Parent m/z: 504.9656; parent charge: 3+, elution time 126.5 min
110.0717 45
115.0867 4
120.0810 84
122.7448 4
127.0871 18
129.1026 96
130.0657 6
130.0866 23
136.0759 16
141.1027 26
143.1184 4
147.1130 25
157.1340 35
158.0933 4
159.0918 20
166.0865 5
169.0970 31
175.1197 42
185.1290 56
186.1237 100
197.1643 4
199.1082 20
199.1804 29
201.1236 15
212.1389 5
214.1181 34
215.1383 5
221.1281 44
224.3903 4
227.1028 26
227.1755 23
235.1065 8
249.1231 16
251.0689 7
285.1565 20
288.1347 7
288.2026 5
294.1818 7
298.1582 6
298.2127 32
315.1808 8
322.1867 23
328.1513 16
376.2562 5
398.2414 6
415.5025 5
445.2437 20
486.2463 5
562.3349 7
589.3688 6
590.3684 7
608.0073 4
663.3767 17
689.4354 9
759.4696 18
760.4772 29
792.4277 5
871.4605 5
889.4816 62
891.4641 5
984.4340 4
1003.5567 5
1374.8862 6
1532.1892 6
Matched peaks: 129.10 -> y1-18, 130.09 -> y1-17, 147.11 -> y1, 159.09 -> imm(W), 186.12 -> a2, 214.12 -> b2, 285.16 -> b3, 298.21 -> AIL internal, 328.15 -> PET internal, 376.26 -> y3, 398.24 -> b4, 445.24 -> y7^2, 562.33 -> y4, 792.43 -> y6, 871.46 -> y7-18, 889.48 -> y7
Assignment: NVAILIPETWKTK (99%)
Error: +2.5 ppm; Share of listed intensity explained: 38%; Cleavages seen: 8 of 12; Protein: Calcium-activated chloride channel regulator 1 (CLCA1, A8K7I4); Residues: 76-88; Protein's organism: Homo sapiens; Precursor neutral mass: 1511.875 Da

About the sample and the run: The sample derives from Homo sapiens. Experimental condition: material: colon mucosa biopsy; clinical group: rheumatoid arthritis, gastrointestinal healthy; method: label-free LC-MS/MS, Q Exactive Plus, positive DDA. Proteins were proteolysed with trypsin. Fragmented by HCD.